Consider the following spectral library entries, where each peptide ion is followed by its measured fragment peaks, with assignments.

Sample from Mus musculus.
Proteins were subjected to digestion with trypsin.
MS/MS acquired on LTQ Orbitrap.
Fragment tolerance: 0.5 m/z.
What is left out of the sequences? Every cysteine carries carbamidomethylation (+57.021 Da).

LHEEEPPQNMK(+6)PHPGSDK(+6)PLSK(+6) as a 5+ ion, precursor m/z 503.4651
469.7[100];
626.2[85] <y17(3+)>;
593.4[68];
496.3[40];
625.4[39];
638.4[29] <b5>;
594.2[29];
481.2[27];
557.5[26];
619.7[24];
251.1[22] <b2>;
465.0[21];
492.6[19];
518.7[19];
493.5[18];
314.4[18];
494.7[17];
480.4[15];
562.3[15];
470.9[14];
587.0[14];
581.7[12];
485.1[12];
554.9[12];
465.8[11];
561.7[11];
787.6[10] <b13(2+)>;
431.4[9];
556.0[9];
582.7[9];
445.4[9];
587.9[9];
467.8[9];
467.1[9];
489.8[8];
491.6[8];
490.8[8];
620.5[8];
639.2[8] <b5 iso1>;
319.8[8];
474.1[8];
486.9[7];
380.2[7] <b3>;
479.4[7];
234.1[7];
488.6[7];
561.0[7];
241.1[7];
476.7[7];
663.3[7];
310.5[7];
549.5[6];
468.8[6];
656.9[6];
225.8[6];
592.5[6];
595.9[6];
368.3[5];
512.1[5];
689.1[5];
444.3[5];
647.5[5];
509.5[5];
459.0[5]
ID confidence: 0.99

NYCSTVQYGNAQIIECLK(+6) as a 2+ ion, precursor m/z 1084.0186
1151.4[100] <y10>;
1442.4[92] <y12>;
1314.5[64] <y11>;
555.1[52] <y4>;
1612.4[40] <b14>;
1425.5[35] <y12-NH3>;
1066.7[33];
1443.5[30] <y12 iso1>;
980.3[29] <y8>;
707.3[23] <b6-H2O>;
668.3[22] <y5>;
1065.8[21];
945.4[20] <y16(2+)>;
1152.5[20] <y10 iso1>;
909.5[20] <y7>;
1595.1[20];
1499.6[19] <b13>;
781.4[18] <y6>;
708.3[18];
426.3[16];
1258.1[15];
1386.2[15] <b12>;
1187.4[15] <b10>;
1613.3[14] <b14 iso1>;
1015.8[13];
853.4[12] <b7>;
1729.8[12] <y15>;
1481.7[12];
998.5[12];
438.0[12] <b3>;
1541.7[11] <y13>;
1730.9[11] <y15 iso1>;
690.1[10];
689.3[10];
1741.4[10] <b15>;
836.1[10] <b7-NH3>;
1016.5[9] <b8>;
1056.3[9] <b9-NH3>;
725.1[9] <b6>;
1426.8[9];
981.3[9] <y8 iso1>;
1315.7[8] <y11 iso1>;
691.0[8];
1057.2[8];
616.1[8];
908.6[7];
999.5[7];
1578.9[7];
1424.9[7];
1029.3[7];
581.1[7];
537.1[7] <y4-H2O>;
1260.2[7];
1482.5[6];
1297.2[6];
1058.3[6];
892.5[6] <y7-NH3>;
1542.5[6];
590.1[6];
1465.5[6];
856.3[6] <y15-H2O(2+)>;
1040.3[6];
982.3[5];
1463.5[5]
ID confidence: 0.99